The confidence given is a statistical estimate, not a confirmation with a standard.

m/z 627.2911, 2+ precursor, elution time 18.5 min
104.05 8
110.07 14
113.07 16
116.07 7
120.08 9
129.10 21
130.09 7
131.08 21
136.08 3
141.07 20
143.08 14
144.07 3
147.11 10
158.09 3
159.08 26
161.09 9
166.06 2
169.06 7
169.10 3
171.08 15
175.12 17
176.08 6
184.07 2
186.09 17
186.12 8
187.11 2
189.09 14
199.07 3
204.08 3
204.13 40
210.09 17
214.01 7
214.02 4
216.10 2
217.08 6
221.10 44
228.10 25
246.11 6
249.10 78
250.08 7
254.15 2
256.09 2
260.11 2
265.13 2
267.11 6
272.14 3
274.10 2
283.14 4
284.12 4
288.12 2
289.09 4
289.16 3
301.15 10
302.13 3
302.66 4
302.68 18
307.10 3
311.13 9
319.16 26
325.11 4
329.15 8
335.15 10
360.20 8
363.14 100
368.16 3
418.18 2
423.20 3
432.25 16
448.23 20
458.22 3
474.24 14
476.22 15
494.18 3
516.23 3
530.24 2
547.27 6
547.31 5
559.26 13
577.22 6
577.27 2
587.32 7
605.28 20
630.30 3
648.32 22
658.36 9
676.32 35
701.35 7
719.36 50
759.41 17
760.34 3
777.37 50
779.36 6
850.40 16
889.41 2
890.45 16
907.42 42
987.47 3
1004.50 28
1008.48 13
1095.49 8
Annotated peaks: 147.11 y1 +K, 204.13 y2 +G, 319.16 y3 +D, 432.25 y4 +I, 547.27 y5 +D, 648.32 y6 +T, 719.36 y7 +A, 850.40 y8 +M, 907.42 y9 +G, 1095.49 y11 +ST, 159.08 b2 +GT, 246.11 b3 +S, 129.10 y1-H2O, 130.09 y1-NH3, 186.12 y2-H2O, 187.11 y2-NH3, 301.15 y3-H2O, 302.13 y3-NH3, 530.24 y5-NH3, 701.35 y7-H2O, 889.41 y9-H2O, 141.07 b2-H2O, 228.10 b3-H2O, 329.15 b4-H2O, 131.08 a2, 260.11 int GMA, 288.12 int ATD, 104.05 immonium M
Top hit: GTSTGMATDIDGK
Match confidence: very high, 99%
Other possibilities: none
Formula: C49H84N14O22S | Bonds covered: 11 of 12 | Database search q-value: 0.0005 | Neutral mass: 1252.568 Da

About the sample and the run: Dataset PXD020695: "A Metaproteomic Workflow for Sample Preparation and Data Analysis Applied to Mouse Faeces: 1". Digestion of the proteins employed trypsin. Peptides were fragmented with HCD and the spectra were recorded on Q Exactive HF.